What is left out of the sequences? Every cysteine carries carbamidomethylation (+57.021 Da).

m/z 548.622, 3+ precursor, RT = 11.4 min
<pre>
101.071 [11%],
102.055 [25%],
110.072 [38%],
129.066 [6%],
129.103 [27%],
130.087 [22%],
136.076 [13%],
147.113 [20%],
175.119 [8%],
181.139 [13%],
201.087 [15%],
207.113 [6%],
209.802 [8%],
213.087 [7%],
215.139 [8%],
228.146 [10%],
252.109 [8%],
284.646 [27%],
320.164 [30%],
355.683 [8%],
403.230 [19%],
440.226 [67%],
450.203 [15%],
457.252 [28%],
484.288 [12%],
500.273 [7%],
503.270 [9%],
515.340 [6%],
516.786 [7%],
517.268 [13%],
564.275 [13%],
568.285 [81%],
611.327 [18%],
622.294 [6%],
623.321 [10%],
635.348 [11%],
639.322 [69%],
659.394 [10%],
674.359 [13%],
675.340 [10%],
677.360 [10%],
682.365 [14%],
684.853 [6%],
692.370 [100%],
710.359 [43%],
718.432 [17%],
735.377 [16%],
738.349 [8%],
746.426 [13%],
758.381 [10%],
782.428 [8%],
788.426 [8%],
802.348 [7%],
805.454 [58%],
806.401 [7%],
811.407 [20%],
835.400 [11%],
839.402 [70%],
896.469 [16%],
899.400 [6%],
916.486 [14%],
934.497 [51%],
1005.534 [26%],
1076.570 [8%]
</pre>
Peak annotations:
y1 +K: 147.113
y6: 635.348
y7 +G: 692.370
y8 +I: 805.454
y8²⁺: 403.230
y9 +E: 934.497
y10 +A: 1005.534
y10²⁺: 503.270
y11 +A: 1076.570
b2 +RA: 228.146
b4 +PD: 440.226
b5 +Q: 568.285
b5²⁺: 284.646
b6 +A: 639.322
b6²⁺: 320.164
b7 +A: 710.359
b7²⁺: 355.683
b8 +E: 839.402
y1-H2O: 129.103
y1-NH3: 130.087
y7-H2O: 674.359
y7-NH3: 675.340
y8-NH3: 788.426
y9-H2O: 916.486
y15-H2O²⁺: 735.377
b6-NH3: 622.294
a6: 611.327
a7: 682.365
a8: 811.407
AE internal: 201.087
PD internal: 213.087
immonium Q: 101.071
immonium E: 102.055
Candidate sequences:
1. RAPDQAAEIGSRGSTK - 99%
Formula: C66H114N24O25
Monoisotopic mass: 1642.8387 Da
Matched intensity: 73%
Bonds covered: 9 of 15
Observed mass: 1642.844 Da
Residues the ladder does not order: R1-A2, P3-D4, S11-T15

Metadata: Biological source: Homo sapiens. Sample details: material: T lymphocyte nuclei; silac mix: resting vs IL-2 stimulated 5 min. Digestion of the proteins employed trypsin. Dissociation method: HCD.